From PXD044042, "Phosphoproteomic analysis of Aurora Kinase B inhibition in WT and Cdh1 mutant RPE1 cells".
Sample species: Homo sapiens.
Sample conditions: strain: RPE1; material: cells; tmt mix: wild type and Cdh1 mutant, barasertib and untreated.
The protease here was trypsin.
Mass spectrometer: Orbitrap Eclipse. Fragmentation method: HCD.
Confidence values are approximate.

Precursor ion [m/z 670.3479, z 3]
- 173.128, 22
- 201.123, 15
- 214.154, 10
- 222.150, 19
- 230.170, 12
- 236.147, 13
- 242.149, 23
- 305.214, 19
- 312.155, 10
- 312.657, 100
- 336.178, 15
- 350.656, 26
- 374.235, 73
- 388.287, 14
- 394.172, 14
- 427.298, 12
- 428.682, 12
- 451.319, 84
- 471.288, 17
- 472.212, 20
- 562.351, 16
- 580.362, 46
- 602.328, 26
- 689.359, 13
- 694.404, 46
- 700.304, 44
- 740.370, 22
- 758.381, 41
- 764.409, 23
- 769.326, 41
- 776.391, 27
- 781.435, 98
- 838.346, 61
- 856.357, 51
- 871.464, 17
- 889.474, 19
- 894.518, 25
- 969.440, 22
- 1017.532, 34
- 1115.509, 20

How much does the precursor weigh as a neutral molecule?
The neutral mass is 2008.022 Da, from (m/z − 1.00728) × 3.

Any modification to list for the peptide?
Yes. Modification entry: a TMTpro tag on the N-terminus, phosphorylation on S1 and a TMTpro tag on K12.

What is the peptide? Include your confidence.
[+304.2071]-S[+79.9663]PMSSLQISNEK[+304.2071] (0.99)

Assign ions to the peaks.
  173.128 internal SL-28
  201.123 internal SL
  214.154 internal LQ-28
  242.149 internal LQ
  305.214 cleaved tag
  451.319 y1
  471.288 b2-98
  472.212 b1
  562.351 y2-18
  580.362 y2
  602.328 b3-98
  689.359 b4-98
  694.404 y3
  700.304 b3
  764.409 y4-17
  769.326 b4-18
  776.391 b5-98
  781.435 y4
  856.357 b5-18
  889.474 b6-98
  894.518 y5
  969.440 b6-18
  1017.532 b7-98
  1115.509 b7

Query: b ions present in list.
b1, b3 and b7.

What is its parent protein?
Death domain-associated protein 6 (DAXX, Q9UER7), residues 495 to 506.